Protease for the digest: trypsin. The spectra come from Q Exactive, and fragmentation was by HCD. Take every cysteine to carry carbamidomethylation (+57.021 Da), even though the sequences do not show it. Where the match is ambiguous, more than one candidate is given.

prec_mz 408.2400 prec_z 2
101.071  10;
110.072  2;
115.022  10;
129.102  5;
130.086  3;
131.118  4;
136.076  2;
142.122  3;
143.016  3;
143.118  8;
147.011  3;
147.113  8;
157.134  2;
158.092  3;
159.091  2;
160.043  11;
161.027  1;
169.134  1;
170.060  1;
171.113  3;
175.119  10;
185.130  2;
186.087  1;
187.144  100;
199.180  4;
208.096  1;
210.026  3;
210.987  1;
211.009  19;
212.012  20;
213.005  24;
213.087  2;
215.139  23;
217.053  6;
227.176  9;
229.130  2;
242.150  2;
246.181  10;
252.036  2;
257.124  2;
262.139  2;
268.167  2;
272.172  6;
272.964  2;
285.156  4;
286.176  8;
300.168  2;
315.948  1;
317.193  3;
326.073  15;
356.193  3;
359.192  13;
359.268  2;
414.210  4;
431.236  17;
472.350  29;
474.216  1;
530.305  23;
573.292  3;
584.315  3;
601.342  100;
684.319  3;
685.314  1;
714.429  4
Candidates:
1. TLAVNAAR [0.99]
Modifications: none | Cleavages seen: 6 of 7 | Neutral mass: 814.465 Da | Residues whose order the peaks leave open: none
Assigned peaks:
187.144 → a2
601.342 → y6
530.305 → y5
215.139 → b2
431.236 → y4
175.119 → y1
143.118 → int AV-CO
286.176 → b3
285.156 → int AVN
714.429 → y7
414.210 → y4-NH3
171.113 → int AV
356.193 → int AVNA
317.193 → y3
584.315 → y6-NH3
158.092 → y1-NH3
257.124 → int NAA
185.130 → int LA
229.130 → y2-NH3
300.168 → y3-NH3
157.134 → int LA-CO
268.167 → b3-H2O
186.087 → int NA